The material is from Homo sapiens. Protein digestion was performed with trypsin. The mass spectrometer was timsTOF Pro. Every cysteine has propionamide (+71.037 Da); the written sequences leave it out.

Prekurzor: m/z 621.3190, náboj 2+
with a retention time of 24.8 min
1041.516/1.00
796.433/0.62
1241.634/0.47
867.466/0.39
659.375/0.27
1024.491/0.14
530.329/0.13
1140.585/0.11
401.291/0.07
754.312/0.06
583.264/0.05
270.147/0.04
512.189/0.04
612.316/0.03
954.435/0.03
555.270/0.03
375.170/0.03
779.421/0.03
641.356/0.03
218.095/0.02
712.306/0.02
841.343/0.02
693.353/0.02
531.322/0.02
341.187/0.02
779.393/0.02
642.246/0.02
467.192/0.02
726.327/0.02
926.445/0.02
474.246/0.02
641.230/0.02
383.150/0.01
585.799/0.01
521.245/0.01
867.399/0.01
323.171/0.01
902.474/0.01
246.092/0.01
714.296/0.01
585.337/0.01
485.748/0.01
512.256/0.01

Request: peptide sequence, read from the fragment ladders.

In neutral form, the 2+ precursor at m/z 621.3190 has a mass of 1240.623 Da.

y ions, from the C-terminus, starting at water plus a proton (19.018):
y? 401.291: +382.273 = a stretch of undetermined residues
y? 530.329: +129.038 = E
y? 659.375: +129.046 = E
y? 796.433: +137.058 = H
y? 867.466: +71.033 = A
y? 1041.516: +174.050 = C(+71.04)
y? 1140.585: +99.069 = V
Delta mass, final y ion to intact peptide (MH+): 101.05 = T

b series, N-terminal end first, starting from the mass of a proton (1.007):
b? 375.170: +374.163 = a stretch of undetermined residues
b? 583.264: +208.094 = a gap that could be A + H
b? 712.306: +129.042 = E
b? 841.343: +129.037 = E
b? 954.435: +113.092 = L/I
Last b -> MH+ - H2O (whole peptide): 269.19 = a gap that could be L/I + R

So far the sequence reads TVCAHEEL[269.19 Da], with masses in place of the unread parts. I and L are not distinguished.

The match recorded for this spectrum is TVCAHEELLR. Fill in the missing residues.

269.19 = LR (calculated 269.185)
Peptide mass: 1240.623 Da (calculated).

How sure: 0.99
Peak labels: 218.095 = internal CA-CO; 246.092 = internal CA; 375.170 = b3; 383.150 = internal CAH; 401.291 = y3; 467.192 = internal AHEE; 512.189 = internal CAHE; 512.256 = y8-H2O 2+; 530.329 = y4; 555.270 = a5; 583.264 = b5; 612.316 = parent-H2O 2+; 641.356 = y5-H2O; 659.375 = y5; 712.306 = b6; 779.393 = y6-NH3; 796.433 = y6; 841.343 = b7; 867.466 = y7; 926.445 = a8; 954.435 = b8; 1024.491 = y8-NH3; 1041.516 = y8; 1140.585 = y9; 1241.634 = parent